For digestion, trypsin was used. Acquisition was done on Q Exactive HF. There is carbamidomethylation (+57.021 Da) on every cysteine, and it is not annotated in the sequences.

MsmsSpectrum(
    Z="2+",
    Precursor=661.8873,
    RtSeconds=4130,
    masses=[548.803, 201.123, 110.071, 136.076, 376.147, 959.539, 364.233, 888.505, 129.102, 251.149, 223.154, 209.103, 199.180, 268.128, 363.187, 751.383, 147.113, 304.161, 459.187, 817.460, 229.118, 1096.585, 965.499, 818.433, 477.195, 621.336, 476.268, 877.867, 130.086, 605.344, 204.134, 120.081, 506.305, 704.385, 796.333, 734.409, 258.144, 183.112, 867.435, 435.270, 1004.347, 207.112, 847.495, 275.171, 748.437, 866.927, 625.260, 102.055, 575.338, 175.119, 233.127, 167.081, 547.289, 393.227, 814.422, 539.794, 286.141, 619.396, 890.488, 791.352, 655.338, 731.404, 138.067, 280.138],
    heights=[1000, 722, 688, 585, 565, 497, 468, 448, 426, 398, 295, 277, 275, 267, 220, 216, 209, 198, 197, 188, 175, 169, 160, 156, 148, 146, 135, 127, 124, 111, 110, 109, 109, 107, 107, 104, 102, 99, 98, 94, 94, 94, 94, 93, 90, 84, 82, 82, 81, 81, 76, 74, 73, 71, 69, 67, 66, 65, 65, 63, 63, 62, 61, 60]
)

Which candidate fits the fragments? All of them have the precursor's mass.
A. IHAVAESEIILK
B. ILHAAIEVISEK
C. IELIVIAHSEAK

Final answer: B, ILHAAIEVISEK. The matched b and y ions number 4 for A, 17 for B and 2 for C.

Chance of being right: 99%
Peak assignments: 147.113 -> y1 +K, 363.187 -> y3 +SE, 476.268 -> y4 +I, 575.338 -> y5 +V, 704.385 -> y6 +E, 817.460 -> y7 +I, 888.505 -> y8 +A, 959.539 -> y9 +A, 1096.585 -> y10 +H, 548.803 -> y10(2+), 605.344 -> y11(2+) +L, 364.233 -> b3 +ILH, 435.270 -> b4 +A, 506.305 -> b5 +A, 619.396 -> b6 +I, 748.437 -> b7 +E, 847.495 -> b8 +V, 129.102 -> y1-18, 130.086 -> y1-17, 258.144 -> y2-18, 539.794 -> y10-18(2+), 199.180 -> a2, 183.112 -> internal IS-18, 201.123 -> internal IS, 209.103 -> internal HA, 223.154 -> internal LH-28, 229.118 -> internal EV, 251.149 -> internal LH, 280.138 -> internal HAA, 393.227 -> internal LHAA, 102.055 -> imm(E), 110.071 -> imm(H)